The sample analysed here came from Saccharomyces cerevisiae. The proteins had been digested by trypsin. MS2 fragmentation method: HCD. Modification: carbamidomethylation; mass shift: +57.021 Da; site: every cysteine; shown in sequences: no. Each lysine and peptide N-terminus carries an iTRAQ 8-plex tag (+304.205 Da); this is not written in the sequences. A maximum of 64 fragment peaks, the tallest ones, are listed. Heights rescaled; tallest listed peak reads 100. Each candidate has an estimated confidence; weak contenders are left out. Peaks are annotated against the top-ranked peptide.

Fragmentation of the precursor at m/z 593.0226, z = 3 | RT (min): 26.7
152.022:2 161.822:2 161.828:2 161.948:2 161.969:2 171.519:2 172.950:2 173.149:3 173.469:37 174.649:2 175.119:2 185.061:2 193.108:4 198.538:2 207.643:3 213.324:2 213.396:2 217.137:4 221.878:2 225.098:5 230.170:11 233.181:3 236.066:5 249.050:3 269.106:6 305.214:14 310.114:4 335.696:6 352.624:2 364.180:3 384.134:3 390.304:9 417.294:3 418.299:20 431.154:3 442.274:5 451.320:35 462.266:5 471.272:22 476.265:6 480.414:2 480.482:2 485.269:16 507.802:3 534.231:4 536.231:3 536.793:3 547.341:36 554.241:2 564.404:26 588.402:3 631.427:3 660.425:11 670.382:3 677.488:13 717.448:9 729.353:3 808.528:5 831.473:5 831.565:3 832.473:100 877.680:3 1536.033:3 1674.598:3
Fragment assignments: y1 +K (451.320), y2 +I (564.404), y3 +I (677.488), y4 +M (808.528), b1 +I (418.299), b2 +E (547.341), b3 +L (660.425), b4 +G (717.448), b5 +D (832.473), b6++ +H (485.269), b6-H2O++ (476.265), a1 (390.304), HM internal (269.106), GDH internal (310.114), DHM internal (384.134), intact tag (305.214)
Possible sequences:
* IELGDHMIIK	99%
Formula: C66[13C]14H137N19[15N]2O21S; Calculated mass: 1776.0429 Da; Explained intensity: 60%; Backbone bonds with an ion: 9 of 9; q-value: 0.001; Organism: Saccharomyces cerevisiae; Stretches of unproven order: none